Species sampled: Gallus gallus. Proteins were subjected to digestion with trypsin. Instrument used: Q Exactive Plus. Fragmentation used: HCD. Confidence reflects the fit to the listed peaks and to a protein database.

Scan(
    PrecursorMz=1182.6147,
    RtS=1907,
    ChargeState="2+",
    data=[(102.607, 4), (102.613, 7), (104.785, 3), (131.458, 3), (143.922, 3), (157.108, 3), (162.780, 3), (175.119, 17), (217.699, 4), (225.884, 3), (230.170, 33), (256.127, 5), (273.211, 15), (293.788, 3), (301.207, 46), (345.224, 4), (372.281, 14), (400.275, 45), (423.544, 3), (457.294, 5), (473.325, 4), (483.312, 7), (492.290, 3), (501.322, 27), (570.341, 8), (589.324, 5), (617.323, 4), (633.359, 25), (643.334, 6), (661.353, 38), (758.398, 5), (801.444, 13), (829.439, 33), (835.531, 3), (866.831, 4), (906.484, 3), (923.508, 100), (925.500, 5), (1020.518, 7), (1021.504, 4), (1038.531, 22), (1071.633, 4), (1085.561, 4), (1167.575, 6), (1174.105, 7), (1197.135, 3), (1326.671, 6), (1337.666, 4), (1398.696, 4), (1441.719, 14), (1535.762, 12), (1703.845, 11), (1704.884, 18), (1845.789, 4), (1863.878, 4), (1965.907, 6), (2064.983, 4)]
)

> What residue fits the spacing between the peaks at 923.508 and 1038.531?
The interval measures 115.023 and matches asparagine (N) with deamidation, residue mass 115.027.

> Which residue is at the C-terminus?
Arginine, symbol R.

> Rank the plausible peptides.
#1 [TMT6plex]-AVTC[Carbamidomethyl]PAPTGIEN[Deamidated]GFLNFAVR, very strong, 99%

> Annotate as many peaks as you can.
* 923.508 = y8
* 301.207 = b1
* 400.275 = b2
* 661.353 = b4
* 829.439 = b6
* 230.170 = intact tag
* 501.322 = b3
* 633.359 = a4
* 1038.531 = y9
* 175.119 = y1
* 273.211 = a1
* 1441.719 = b12
* 372.281 = a2
* 801.444 = a6
* 1535.762 = y14
* 1703.845 = y16
* 483.312 = b3-H2O
* 1174.105 = parent-NH3++
* 1167.575 = y10
* 643.334 = b4-H2O
* 1326.671 = b11
* 758.398 = b5
* 256.127 = PTG internal
* 1021.504 = y9-NH3
* 1337.666 = y12
* 1863.878 = y17
* 345.224 = y3
* 473.325 = a3
* 906.484 = y8-NH3
* 492.290 = y4
* 157.108 = y1-H2O

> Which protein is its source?
Beta-2-glycoprotein 1 (APOH, A0A8V1AKW2), residues 226 to 245.

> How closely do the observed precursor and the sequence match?
The error is +0.1 ppm, given a calculated m/z of 1182.6146.